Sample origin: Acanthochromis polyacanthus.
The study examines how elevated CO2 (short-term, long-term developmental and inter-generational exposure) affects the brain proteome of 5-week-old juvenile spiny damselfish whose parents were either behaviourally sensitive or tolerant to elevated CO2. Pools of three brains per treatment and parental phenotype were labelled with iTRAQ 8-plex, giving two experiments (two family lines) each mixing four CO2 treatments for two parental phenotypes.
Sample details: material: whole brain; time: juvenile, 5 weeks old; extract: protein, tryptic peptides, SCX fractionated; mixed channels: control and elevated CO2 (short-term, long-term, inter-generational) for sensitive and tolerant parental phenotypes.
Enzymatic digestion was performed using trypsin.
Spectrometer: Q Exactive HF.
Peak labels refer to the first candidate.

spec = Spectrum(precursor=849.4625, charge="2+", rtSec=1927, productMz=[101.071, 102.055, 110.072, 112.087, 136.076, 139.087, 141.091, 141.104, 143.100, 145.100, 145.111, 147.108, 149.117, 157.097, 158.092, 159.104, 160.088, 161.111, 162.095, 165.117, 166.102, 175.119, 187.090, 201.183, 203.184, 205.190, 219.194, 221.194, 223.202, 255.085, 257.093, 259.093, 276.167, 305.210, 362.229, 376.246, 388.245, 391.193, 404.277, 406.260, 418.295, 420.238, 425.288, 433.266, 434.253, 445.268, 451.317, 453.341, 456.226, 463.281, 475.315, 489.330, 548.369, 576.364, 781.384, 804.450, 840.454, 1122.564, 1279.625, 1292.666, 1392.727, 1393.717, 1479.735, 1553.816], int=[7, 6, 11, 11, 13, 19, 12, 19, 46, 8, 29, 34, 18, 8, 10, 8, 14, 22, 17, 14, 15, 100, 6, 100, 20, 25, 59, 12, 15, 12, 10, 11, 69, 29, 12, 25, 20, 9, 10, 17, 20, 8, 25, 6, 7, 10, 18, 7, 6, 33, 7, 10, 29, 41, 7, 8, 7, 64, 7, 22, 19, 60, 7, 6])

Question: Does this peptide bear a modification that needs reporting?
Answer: Yes; an iTRAQ 8-plex tag on the N-terminus.

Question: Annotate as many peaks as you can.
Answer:
175.119 → y1
1122.564 → y9
576.364 → b3
463.281 → b2
305.210 → tag ion
548.369 → a3
1292.666 → y11
406.260 → b1
136.076 → Y immonium
112.087 → R-NH3 immonium
445.268 → b2-H2O
158.092 → y1-NH3
391.193 → y3
804.450 → b5
840.454 → p-H2O++
781.384 → y6
456.226 → int. PMIN

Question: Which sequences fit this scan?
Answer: (itraq8)-TGLPMINLYTDR
Probability correct: 0.99
Lower-ranked matches: -

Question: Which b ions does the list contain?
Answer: b1, b2, b3 and b5.

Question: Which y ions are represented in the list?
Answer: y1, y3, y6, y9 and y11.

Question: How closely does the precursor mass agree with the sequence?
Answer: Theory gives m/z 849.4635; the error is then -1.2 ppm.